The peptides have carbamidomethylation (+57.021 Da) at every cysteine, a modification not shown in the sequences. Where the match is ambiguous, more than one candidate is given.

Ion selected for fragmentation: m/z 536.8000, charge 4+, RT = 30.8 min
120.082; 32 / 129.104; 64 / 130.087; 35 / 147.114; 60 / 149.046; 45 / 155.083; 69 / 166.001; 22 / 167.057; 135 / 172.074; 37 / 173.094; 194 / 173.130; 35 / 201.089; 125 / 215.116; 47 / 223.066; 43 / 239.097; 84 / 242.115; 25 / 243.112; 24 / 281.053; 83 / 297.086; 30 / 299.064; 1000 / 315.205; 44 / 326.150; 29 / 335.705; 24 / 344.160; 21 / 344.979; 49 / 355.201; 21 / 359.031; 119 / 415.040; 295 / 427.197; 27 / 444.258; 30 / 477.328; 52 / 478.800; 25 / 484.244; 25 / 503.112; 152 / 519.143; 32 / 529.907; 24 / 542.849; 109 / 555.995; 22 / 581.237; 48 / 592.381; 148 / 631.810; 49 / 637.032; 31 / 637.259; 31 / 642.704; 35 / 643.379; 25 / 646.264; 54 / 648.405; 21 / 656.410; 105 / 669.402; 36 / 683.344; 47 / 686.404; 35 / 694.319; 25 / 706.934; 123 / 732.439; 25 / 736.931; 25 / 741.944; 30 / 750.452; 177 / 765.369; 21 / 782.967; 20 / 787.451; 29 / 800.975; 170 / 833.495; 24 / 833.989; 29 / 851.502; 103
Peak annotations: 147.114: y1 +K; 477.328: y8++; 542.849: y9++ +M; 592.381: y10++ +V; 656.410: y11++ +Q; 706.934: y12++ +T; 750.452: y13++ +S; 800.975: y14++ +T; 851.502: y15++ +T; 201.089: b2 +AE; 129.104: y1-H2O; 130.087: y1-NH3; 741.944: y13-NH3++; 173.094: a2; 172.074: int(GGG); 243.112: int(GGGA)
First choice: AEGGGATTSTQVMVIKRPGRK
Est. probability: 0.99
Chemical formula: C89H158N30O29S
Share of listed intensity explained: 33%
Protein match: Methyl-CpG-binding protein 2 (MECP2, P51608)
Residues: 234-254
Observed mass: 2143.171 Da

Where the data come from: Organism(s): Homo sapiens. The digest was prepared with trypsin. The technique used to fragment the peptides was HCD.